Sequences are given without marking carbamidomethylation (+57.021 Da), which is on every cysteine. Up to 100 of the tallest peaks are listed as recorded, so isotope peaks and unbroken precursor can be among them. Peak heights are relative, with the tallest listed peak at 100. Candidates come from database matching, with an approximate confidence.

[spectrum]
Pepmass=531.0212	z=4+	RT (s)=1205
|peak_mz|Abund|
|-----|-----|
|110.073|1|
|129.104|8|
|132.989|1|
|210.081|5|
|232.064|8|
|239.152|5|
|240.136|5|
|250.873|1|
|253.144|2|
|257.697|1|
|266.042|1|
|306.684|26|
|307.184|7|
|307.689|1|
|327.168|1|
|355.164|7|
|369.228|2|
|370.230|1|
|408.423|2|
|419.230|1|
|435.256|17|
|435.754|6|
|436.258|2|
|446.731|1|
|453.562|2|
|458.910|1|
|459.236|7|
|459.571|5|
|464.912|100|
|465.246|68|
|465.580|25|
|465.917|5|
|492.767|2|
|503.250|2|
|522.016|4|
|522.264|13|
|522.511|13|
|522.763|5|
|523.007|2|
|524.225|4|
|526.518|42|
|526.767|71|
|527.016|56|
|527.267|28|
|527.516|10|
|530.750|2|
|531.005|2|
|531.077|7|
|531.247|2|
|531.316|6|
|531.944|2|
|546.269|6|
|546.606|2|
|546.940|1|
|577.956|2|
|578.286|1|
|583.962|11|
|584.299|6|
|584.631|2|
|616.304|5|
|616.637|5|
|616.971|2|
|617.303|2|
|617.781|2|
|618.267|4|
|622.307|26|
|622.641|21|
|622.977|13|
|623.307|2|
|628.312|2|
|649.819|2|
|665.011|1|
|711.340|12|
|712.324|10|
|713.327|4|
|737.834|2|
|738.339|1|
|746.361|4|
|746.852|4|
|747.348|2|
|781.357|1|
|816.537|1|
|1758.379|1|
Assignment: QKDLEDHRDDKESRPPR (secure)
Mods: none
Elemental formula: C86H141N31O32
Explained intensity: 82%
From protein: Histone-lysine N-methyltransferase EZH2 (EZH2, Q15910)
Neutral mass: 2120.056 Da
Peaks accounted for: 369.228: y3; 306.684: y5(2+); 435.256: y7(2+); 492.767: y8(2+); 419.230: y10(3+); 464.912: y11(3+); 503.250: y12(3+); 546.269: y13(3+); 583.962: y14(3+); 622.307: y15(3+); 665.011: y16(3+); 239.152: b2-H2O; 240.136: b2-NH3; 355.164: b3-NH3; 711.340: b6-H2O; 712.324: b6-NH3; 617.781: b10-H2O(2+); 618.267: b10-NH3(2+); 746.361: b12-H2O(2+); 746.852: b12-NH3(2+); 526.518: parent-H2O(4+); 526.767: parent-NH3(4+); 524.225: int(DHRD); 110.073: H immonium; 307.184: y5(2+) 13C; 307.689: y5(2+) 13C2; 435.754: y7(2+) 13C; 436.258: y7(2+) 13C2; 465.246: y11(3+) 13C; 465.580: y11(3+) 13C2; 465.917: y11(3+) 13C3; 527.016: parent-NH3(4+) 13C; 527.267: parent-NH3(4+) 13C2; 527.516: parent-NH3(4+) 13C3; 546.606: y13(3+) 13C; 546.940: y13(3+) 13C2; 584.299: y14(3+) 13C; 584.631: y14(3+) 13C2; 622.641: y15(3+) 13C; 622.977: y15(3+) 13C2; 623.307: y15(3+) 13C3; 713.327: b6-NH3 13C; 747.348: b12-NH3(2+) 13C

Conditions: The sample was taken from Homo sapiens. Protein cleavage by trypsin. Fragmentation: HCD.